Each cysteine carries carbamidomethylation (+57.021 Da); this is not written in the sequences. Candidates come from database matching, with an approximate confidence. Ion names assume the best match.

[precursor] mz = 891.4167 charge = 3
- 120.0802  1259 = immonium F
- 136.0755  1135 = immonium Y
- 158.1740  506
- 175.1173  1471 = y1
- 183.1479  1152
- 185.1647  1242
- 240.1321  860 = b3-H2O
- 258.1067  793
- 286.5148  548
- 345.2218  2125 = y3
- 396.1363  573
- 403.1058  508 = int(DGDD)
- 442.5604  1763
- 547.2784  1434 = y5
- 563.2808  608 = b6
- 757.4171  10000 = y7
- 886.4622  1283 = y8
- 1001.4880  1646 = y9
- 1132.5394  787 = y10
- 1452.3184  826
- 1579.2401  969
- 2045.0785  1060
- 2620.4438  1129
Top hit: GSITGFYTVLVDGDDMDEPISDAVR
Posterior probability: 90%
Elemental formula: C115H178N28O43S
Calculated monoisotopic mass: 2671.2323 Da
Error: -1.5 ppm
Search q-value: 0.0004
Protein match: Flagellum-specific ATP synthase (HMPREF9195_02251, A0AA87TFL1)
Position in protein: 302-326
Precursor neutral mass: 2671.228 Da
Order not fixed by the main ion series: G1-F6, Y7-D15, P19-I20, S21-D22, A23-V24

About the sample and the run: Experimental condition: material: cell pellet. Digestion protease: trypsin. Instrument: Q Exactive.